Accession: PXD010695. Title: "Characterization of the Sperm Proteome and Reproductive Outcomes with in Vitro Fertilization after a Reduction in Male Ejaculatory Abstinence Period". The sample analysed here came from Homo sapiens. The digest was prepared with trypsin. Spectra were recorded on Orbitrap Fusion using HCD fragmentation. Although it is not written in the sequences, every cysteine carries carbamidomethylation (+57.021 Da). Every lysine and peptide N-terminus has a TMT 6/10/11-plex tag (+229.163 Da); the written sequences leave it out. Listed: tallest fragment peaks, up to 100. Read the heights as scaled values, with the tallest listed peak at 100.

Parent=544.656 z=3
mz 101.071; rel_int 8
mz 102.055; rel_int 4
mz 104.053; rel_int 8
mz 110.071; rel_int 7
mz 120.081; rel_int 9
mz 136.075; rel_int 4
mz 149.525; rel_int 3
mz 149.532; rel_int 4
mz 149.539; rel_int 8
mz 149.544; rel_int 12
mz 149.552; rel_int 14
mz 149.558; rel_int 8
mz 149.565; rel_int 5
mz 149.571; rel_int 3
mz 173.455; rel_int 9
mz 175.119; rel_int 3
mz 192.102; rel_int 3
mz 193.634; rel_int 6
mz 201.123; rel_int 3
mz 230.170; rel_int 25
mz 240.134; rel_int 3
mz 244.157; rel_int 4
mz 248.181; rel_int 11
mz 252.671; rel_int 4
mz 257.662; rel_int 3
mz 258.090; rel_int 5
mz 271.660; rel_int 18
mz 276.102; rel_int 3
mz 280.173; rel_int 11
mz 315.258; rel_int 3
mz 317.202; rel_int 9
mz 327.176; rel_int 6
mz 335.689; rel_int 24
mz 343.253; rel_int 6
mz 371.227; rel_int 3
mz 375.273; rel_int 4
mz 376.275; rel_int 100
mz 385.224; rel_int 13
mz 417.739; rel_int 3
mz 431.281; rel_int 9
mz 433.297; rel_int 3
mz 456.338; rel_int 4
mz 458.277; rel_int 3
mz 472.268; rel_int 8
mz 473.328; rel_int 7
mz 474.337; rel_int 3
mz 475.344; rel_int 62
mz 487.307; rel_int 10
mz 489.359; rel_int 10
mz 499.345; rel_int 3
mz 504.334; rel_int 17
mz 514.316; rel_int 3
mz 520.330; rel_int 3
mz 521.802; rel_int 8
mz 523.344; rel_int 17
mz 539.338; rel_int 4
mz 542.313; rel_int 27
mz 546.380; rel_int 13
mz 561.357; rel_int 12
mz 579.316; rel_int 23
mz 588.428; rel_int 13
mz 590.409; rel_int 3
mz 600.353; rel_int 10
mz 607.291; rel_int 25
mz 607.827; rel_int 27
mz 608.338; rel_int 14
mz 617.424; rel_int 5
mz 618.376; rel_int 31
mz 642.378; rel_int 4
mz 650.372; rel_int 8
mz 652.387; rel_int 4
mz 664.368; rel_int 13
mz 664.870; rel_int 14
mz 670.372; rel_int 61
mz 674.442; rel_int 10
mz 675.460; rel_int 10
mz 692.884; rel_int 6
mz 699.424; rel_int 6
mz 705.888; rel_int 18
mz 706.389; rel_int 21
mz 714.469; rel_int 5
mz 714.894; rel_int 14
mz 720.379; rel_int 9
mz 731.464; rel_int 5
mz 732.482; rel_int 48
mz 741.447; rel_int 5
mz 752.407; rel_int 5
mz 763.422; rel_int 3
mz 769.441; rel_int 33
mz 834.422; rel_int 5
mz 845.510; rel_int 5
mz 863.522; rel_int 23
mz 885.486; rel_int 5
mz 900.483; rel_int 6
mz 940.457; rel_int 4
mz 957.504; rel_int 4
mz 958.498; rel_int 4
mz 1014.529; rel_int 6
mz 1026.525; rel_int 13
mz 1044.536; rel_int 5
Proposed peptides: {"SPQQVMGSLVK": "confident"}
PTMs: only the fixed ones; Formula: C66[13C]8H128N16[15N]2O20S; Backbone bonds with an ion: 9 of 10
Peak assignments: 101.071 [imm Q], 104.053 [imm M], 230.170 [cleaved tag], 258.090 [MGS-H2O internal], 276.102 [MGS internal], 317.202 [b1], 376.275 [y1], 475.344 [y2], 514.316 [a3], 542.313 [b3], 588.428 [y3], 642.378 [a4], 670.372 [b4], 675.460 [y4], 714.469 [y5-H2O], 732.482 [y5], 741.447 [a5], 752.407 [b5-NH3], 769.441 [b5], 845.510 [y6-H2O], 863.522 [y6], 900.483 [b6], 957.504 [b7], 1026.525 [b8-H2O], 1044.536 [b8]